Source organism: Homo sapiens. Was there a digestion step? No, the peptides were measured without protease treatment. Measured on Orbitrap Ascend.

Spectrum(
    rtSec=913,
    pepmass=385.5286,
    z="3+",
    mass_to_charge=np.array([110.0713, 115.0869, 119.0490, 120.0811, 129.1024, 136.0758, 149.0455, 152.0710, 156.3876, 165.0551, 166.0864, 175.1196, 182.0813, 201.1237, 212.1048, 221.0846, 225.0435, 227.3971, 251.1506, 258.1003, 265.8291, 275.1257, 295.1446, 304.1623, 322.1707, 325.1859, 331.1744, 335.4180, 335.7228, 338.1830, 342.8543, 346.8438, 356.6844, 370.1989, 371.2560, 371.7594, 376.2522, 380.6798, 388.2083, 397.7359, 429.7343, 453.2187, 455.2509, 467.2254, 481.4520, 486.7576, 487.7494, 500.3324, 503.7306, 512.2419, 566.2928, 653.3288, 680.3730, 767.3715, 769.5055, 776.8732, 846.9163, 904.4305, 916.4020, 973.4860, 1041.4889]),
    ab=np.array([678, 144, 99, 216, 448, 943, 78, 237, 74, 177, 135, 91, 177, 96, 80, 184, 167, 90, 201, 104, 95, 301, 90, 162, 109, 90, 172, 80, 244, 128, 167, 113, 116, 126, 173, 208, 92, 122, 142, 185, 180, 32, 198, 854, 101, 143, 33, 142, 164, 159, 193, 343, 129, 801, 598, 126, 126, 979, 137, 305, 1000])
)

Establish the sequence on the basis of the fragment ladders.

With a charge of 3+, the precursor at m/z 385.5286 amounts to 1153.564 Da as a neutral molecule.

y fragments, read from the C-terminus, starting with one water and one proton (19.018):
y1 182.0813: +163.0635 = Y
y2 338.1830: +156.1017 = R
y3 467.2254: +129.0424 = E
y4 566.2928: +99.0674 = V
y5 653.3288: +87.0360 = S
y6 767.3715: +114.0427 = N
y7 904.4305: +137.0590 = H
y8 1041.4889: +137.0584 = H
Delta mass, final y ion to intact peptide (MH+): 113.08 = L/I

We read the b series from the N-terminus, starting from a proton (1.007):
b2 251.1506: +250.1433 = a gap that may be H + L/I (this step gives no order)
b3 388.2083: +137.0577 = H
b ion 973.4860: +585.2777 = a gap (residues unknown)
Remaining mass between the last b ion and MH+ - H2O: 163.07 = Y

IHHNSVERY is the matched peptide, and its calculated mass is 1153.563 Da. These steps cannot tell L from I.

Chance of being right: 0.99
Fragment matches:
- y8, 1041.4889
- y7, 904.4305
- imm. Y, 136.0758
- y3, 467.2254
- y6, 767.3715
- imm. H, 110.0713
- y5, 653.3288
- b8, 973.4860
- int(HH), 275.1257
- b2, 251.1506
- y4, 566.2928
- y1, 182.0813
- y8-H2O²⁺, 512.2419
- b3, 388.2083
- y2, 338.1830
- b3-H2O, 370.1989
- b5²⁺, 295.1446